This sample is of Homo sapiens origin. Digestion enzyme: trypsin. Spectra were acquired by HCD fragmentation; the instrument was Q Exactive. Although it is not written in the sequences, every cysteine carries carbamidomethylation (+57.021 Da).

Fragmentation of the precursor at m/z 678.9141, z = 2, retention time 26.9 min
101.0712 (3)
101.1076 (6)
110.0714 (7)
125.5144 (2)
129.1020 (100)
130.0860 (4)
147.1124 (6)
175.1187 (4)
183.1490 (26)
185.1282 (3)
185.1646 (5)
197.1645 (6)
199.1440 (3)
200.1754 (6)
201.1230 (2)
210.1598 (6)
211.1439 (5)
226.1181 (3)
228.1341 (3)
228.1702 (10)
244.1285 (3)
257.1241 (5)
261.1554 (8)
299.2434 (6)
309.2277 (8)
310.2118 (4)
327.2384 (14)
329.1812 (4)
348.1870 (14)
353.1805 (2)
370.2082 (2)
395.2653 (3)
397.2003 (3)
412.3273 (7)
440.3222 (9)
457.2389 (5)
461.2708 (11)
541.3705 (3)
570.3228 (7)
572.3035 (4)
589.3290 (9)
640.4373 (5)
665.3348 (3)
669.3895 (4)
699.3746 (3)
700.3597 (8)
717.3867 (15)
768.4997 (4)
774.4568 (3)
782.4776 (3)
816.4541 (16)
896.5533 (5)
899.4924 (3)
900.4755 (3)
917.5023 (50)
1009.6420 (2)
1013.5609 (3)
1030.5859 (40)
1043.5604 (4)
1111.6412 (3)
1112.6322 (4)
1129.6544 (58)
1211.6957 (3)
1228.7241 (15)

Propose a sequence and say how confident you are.
KVVITVQQLSNK (99%)

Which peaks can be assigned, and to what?
101.0712,immonium Q
101.1076,a1
129.1020,y1-H2O
130.0860,y1-NH3
147.1124,y1
199.1440,internal VV
200.1754,a2
201.1230,internal TV
210.1598,b2-H2O
211.1439,b2-NH3
228.1341,internal VQ
228.1702,b2
244.1285,y2-NH3
257.1241,internal QQ
261.1554,y2
299.2434,a3
309.2277,b3-H2O
310.2118,b3-NH3
327.2384,b3
329.1812,internal TVQ
348.1870,y3
370.2082,internal QQL
412.3273,a4
440.3222,b4
457.2389,internal TVQQ
461.2708,y4
541.3705,b5
572.3035,y5-NH3
589.3290,y5
640.4373,b6
699.3746,y6-H2O
700.3597,y6-NH3
717.3867,y6
768.4997,b7
816.4541,y7
896.5533,b8
899.4924,y8-H2O
900.4755,y8-NH3
917.5023,y8
1009.6420,b9
1013.5609,y9-NH3
1030.5859,y9
1111.6412,y10-H2O
1112.6322,y10-NH3
1129.6544,y10
1211.6957,y11-NH3
1228.7241,y11